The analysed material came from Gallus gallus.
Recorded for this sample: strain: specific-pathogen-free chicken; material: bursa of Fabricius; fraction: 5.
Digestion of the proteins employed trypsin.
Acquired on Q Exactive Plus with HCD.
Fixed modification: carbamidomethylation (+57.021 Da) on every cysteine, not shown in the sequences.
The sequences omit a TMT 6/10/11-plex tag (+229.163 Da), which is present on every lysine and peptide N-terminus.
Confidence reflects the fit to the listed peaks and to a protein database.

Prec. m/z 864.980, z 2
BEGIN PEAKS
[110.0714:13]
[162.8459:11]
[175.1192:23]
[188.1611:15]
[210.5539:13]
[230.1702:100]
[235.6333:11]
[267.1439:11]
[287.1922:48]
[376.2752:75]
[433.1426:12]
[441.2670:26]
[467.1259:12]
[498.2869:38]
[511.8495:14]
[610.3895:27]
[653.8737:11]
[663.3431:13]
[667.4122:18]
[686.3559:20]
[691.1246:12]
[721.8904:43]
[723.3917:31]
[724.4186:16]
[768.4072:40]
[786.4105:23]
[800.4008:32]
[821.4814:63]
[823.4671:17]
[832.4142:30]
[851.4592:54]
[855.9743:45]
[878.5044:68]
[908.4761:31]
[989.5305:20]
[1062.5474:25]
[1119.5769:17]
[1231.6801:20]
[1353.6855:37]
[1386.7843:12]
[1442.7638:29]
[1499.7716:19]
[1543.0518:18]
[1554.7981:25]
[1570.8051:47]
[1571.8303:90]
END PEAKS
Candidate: GPGGPQQGPGGPHK [99%]
PTMs: only the fixed ones
Explained intensity: 63%
Backbone bonds with an ion: 10 of 13
Precursor neutral mass: 1727.945 Da
What each peak is: 230.17 is cleaved tag, 376.28 is y1+, 878.50 is y7+, 821.48 is y6+, 851.46 is b7+, 287.19 is b1+, 855.97 is precursor-H2O++, 721.89 is y13++, 498.29 is b4+, 1353.69 is b13+, 908.48 is b8+, 723.39 is b6+, 1442.76 is y13+, 610.39 is y3+, 441.27 is b3+, 1062.55 is b10+, 1231.68 is y10+, 989.53 is y8-NH3+, 667.41 is y4+, 1119.58 is b11+, 823.47 is a7+, 724.42 is y5+, 110.07 is imm(H)